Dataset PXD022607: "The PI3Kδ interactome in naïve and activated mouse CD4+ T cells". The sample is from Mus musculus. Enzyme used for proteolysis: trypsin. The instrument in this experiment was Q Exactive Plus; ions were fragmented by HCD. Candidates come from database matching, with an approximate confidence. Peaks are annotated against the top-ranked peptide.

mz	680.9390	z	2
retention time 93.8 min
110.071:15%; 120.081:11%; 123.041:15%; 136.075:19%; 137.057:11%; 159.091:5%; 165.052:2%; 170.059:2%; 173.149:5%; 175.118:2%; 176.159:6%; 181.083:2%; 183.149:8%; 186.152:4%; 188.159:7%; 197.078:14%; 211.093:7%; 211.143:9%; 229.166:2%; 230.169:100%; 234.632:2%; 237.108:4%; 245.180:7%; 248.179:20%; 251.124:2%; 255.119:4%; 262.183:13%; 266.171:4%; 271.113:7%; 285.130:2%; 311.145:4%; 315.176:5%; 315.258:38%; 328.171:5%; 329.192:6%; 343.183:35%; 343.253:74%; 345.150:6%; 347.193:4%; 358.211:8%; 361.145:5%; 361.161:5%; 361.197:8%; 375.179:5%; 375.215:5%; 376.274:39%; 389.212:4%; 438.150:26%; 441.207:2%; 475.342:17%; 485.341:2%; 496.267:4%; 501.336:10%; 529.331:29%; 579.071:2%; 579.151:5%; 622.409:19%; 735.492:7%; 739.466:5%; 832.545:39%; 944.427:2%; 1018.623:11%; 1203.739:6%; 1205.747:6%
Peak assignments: 376.274 is y1 | 475.342 is y2 | 622.409 is y3 | 735.492 is y4 | 832.545 is y5 | 1018.623 is y6 | 343.253 is b1 | 529.331 is b2 | 739.466 is b4 | 315.258 is a1 | 501.336 is a2 | 183.149 is int(PL-CO) | 211.143 is int(PL) | 358.211 is int(PLF) | 120.081 is F immonium | 159.091 is W immonium | 230.169 is cleaved tag
Top candidate: (+229.16)-LWPLFVK(+229.16) (near certain)
Modifications: a TMT 6/10/11-plex tag on the N-terminus and a TMT 6/10/11-plex tag on K7
Calculated monoisotopic mass: 1359.8684 Da
Mass error: -3.7 ppm
Matched intensity: 57%
Cleavages seen: 6 of 6
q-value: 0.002
Source protein: Telomere-associated protein RIF1 (Rif1, Q6PR54)
Location: 252-258
Species: Mus musculus
Order not fixed by the main ion series: none